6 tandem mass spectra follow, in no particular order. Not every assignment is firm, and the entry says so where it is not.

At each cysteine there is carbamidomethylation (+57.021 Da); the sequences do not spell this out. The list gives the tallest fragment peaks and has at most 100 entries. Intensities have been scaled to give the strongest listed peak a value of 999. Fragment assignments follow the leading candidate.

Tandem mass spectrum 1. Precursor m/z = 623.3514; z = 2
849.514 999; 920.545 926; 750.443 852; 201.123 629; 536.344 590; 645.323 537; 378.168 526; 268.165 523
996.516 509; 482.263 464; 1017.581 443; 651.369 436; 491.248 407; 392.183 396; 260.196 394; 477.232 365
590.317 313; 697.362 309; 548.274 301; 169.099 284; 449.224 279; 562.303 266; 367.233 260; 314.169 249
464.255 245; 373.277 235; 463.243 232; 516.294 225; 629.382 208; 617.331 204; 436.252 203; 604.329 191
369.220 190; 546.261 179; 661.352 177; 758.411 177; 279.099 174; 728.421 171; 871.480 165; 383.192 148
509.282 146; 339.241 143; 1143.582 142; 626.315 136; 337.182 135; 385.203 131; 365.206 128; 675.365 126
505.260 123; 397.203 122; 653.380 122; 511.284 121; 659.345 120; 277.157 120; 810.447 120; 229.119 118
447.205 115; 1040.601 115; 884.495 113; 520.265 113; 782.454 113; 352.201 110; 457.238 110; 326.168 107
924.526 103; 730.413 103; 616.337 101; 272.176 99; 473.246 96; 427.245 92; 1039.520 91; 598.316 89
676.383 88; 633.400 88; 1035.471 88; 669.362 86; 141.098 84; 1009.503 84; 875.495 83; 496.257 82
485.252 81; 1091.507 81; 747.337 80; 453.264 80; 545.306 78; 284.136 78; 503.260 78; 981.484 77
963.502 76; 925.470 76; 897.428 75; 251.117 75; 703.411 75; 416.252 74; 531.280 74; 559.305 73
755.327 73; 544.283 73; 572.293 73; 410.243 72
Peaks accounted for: y(2) (260.196), y(3) (373.277), y(4) (536.344), y(5) (651.369), y(6) (750.443), y(7) (849.514), y(8) (920.545), y(9) (1017.581), b(2) (229.119), b(3) (326.168), b(4) (397.203), y(7)-18^2+ (416.252), a(2) (201.123), int PAV (268.165), int VVD (314.169), int PAVV (367.233), int DYI (392.183), int VVDY (477.232), int PAVVD (482.263), int VDYI (491.248), int PAVVDY (645.323)
Hits:
1. DLPAVVDYILK [99%]
Modifications: none
Neutral mass: 1244.688 Da
Residues the ladder does not order: D1-L2, L10-K11

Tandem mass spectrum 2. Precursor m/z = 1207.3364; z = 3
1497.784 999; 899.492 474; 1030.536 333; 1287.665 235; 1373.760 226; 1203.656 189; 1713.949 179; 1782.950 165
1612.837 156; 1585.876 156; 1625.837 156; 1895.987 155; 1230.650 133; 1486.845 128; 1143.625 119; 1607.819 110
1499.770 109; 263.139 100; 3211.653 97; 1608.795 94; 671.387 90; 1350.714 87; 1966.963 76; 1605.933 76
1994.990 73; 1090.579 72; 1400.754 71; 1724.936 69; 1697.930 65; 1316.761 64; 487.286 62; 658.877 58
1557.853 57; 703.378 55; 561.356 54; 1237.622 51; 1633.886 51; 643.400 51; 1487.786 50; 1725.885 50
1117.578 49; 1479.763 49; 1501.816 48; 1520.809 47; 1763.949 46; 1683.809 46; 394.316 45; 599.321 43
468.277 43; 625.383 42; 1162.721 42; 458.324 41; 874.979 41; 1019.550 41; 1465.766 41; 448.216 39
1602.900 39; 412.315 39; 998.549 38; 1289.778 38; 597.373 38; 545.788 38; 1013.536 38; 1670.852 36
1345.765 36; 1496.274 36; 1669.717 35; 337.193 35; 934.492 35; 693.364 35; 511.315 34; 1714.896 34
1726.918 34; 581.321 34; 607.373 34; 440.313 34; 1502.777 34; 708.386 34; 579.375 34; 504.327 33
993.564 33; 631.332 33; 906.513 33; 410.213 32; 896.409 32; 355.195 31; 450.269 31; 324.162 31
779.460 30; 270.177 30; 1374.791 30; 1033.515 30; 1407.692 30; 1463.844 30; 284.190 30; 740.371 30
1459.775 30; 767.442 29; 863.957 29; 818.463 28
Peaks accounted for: y(6) (703.378), y(8) (899.492), y(9) (1030.536), y(10) (1143.625), y(11) (1230.650), y(12) (1287.665), y(13) (1400.754), y(14) (1497.784), y(15) (1625.837), y(16) (1724.936), b(2) (263.139), b(3) (410.213), b(9) (1117.578), b(13) (1499.770), b(16) (1782.950), y(5)-17 (599.321), int PLGS (355.195)
Hits:
1. YVFPPELDRPTLAIIGLVQPLGSIMPVSELQAR [90%]
Modifications: none
Organism: Sparus aurata
Neutral mass: 3618.987 Da
Residues the ladder does not order: Y1-V2, P4-R9, P10-A13, I14-G16, P26-V27, S28-R33

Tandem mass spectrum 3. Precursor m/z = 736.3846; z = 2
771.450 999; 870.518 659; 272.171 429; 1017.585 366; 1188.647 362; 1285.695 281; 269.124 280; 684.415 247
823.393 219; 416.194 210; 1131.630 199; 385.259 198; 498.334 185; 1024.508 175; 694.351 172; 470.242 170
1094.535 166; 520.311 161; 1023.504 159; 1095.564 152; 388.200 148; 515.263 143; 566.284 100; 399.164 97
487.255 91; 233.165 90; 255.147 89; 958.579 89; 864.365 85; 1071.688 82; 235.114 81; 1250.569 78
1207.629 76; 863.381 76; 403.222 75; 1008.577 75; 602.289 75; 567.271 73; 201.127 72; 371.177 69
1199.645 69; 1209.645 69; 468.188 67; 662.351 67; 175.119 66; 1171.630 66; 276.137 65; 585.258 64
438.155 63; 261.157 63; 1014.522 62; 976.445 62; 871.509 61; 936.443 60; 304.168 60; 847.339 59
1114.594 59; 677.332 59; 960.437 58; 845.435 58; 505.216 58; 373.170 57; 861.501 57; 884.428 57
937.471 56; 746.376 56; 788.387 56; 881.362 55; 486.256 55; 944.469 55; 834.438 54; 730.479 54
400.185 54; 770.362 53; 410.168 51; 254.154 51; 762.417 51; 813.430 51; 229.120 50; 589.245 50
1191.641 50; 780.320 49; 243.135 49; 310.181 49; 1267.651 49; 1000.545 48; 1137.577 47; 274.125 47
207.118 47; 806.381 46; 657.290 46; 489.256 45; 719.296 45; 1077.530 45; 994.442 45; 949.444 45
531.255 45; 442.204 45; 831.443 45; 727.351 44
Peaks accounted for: y(1) (175.119), y(2) (272.171), y(3) (385.259), y(4) (498.334), y(5) (684.415), y(6) (771.450), y(7) (870.518), y(8) (1017.585), y(9) (1131.630), y(10) (1188.647), y(11) (1285.695), y(2)-17 (255.147), y(8)-17 (1000.545), y(9)-17 (1114.594), y(10)-17 (1171.630), b(5)-17 (438.155), int PGN (269.124), int PGNF (416.194), int PGNFV (515.263), int PGNFVS (602.289)
Hits:
1. DAPGNFVSWLIPR [99%]
Modifications: none
Organism: Sparus aurata
Neutral mass: 1470.755 Da
Residues the ladder does not order: D1-A2

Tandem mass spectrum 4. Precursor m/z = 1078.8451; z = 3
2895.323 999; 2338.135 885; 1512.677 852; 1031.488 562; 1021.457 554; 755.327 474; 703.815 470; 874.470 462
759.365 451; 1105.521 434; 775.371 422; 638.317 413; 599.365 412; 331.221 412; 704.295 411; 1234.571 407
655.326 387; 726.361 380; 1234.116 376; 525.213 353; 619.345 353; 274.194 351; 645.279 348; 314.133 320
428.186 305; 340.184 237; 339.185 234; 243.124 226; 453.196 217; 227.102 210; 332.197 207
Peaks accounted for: y(2) (331.221), y(8) (1021.457), y(12)^2+ (703.815), y(17)^2+ (1031.488), y(24) (2895.323), y(25)^2+ (1512.677), b(3) (340.184), int PES (314.133)
Hits:
1. LPESNNLEEFWENLINGVDMVTEDDRR [60%]
Neutral mass: 3233.513 Da

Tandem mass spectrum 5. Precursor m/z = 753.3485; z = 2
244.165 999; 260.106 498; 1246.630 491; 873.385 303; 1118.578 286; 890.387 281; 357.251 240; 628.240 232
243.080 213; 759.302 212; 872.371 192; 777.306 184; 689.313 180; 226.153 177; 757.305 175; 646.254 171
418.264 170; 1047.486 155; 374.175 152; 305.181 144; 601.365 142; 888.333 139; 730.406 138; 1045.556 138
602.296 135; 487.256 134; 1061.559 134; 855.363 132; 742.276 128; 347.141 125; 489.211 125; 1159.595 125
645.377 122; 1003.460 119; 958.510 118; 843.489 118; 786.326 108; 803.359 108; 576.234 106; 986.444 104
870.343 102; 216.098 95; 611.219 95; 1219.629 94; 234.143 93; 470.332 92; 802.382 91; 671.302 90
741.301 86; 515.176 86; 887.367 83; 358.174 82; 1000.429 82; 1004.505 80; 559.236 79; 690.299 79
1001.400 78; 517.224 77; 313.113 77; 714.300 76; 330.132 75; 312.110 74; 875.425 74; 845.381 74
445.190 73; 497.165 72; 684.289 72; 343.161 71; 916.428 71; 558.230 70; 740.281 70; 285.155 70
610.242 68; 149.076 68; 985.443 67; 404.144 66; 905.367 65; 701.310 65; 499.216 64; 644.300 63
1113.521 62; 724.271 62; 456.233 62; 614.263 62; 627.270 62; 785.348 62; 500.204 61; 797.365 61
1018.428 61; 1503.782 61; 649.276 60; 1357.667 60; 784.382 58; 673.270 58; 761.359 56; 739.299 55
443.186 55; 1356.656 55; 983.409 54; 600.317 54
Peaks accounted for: y(2) (244.165), y(3) (357.251), y(4) (470.332), y(5) (601.365), y(6) (730.406), y(7) (843.489), y(8) (958.510), y(9) (1045.556), y(10) (1159.595), y(11) (1246.630), b(2) (260.106), b(3) (347.141), b(8) (905.367), y(2)-18 (226.153), y(12)-18 (1356.656), y(12)-17 (1357.667), b(2)-17 (243.080), b(7)-17 (759.302), b(8)-18 (887.367), b(8)-17 (888.333), int LEM (374.175), int SDLE (445.190), int LEML (487.256)
Hits:
1. MQSNSDLEMLIPK [99%]
Modifications: none
Organism: Sparus aurata
Neutral mass: 1504.682 Da
Residues the ladder does not order: M1-Q2, P12-K13

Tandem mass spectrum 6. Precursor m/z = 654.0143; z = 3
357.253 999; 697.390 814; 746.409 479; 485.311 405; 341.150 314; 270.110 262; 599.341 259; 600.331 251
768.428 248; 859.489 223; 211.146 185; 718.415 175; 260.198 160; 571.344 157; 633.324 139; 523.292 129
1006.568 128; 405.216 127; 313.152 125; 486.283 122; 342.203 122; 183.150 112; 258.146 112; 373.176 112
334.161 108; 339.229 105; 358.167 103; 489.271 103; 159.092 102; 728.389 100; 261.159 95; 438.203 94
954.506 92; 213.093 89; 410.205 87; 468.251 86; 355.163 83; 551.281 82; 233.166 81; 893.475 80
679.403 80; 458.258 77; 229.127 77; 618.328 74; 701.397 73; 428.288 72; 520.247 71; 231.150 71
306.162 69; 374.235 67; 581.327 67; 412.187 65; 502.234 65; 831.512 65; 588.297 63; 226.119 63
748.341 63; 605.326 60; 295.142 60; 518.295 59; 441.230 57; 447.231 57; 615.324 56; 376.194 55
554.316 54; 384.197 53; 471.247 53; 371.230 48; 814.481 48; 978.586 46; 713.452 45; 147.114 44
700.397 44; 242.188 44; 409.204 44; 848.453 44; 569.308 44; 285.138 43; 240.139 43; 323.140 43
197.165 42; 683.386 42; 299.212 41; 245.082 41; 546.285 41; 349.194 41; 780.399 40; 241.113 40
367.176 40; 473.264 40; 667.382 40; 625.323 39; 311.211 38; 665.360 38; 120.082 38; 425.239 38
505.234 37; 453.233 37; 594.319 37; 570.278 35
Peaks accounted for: y(1) (147.114), y(2) (260.198), y(3) (357.253), y(4) (428.288), y(5) (485.311), y(6) (600.331), y(7) (697.390), y(7)^2+ (349.194), y(8) (768.428), y(9) (954.506), y(10)^2+ (551.281), b(2) (258.146), b(3) (373.176), b(5) (599.341), b(6) (746.409), b(7) (859.489), b(8) (1006.568), y(2)-18 (242.188), b(2)-18 (240.139), b(3)-18 (355.163), b(4)-18 (468.251), b(5)-18 (581.327), b(6)-18 (728.389), a(5) (571.344), a(6) (718.415), int PL-28 (183.150), int PL (211.146), int GAP (226.119), int IF-28 (233.166), int IF (261.159), int PDG (270.110), int DLI (342.203), int EDLI (471.247), int DLIF (489.271), imm F (120.082), imm W (159.092)
Hits:
1. KEDLIFIFWAPDGAPLK [99%]
Modifications: none
Organism: Sparus aurata
Neutral mass: 1959.021 Da
Residues the ladder does not order: K1-E2

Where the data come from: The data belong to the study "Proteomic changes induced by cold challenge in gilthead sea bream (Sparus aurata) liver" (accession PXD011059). Sample from Sparus aurata. Proteins were digested with trypsin. The instrument in this experiment was Q-Tof Ultima.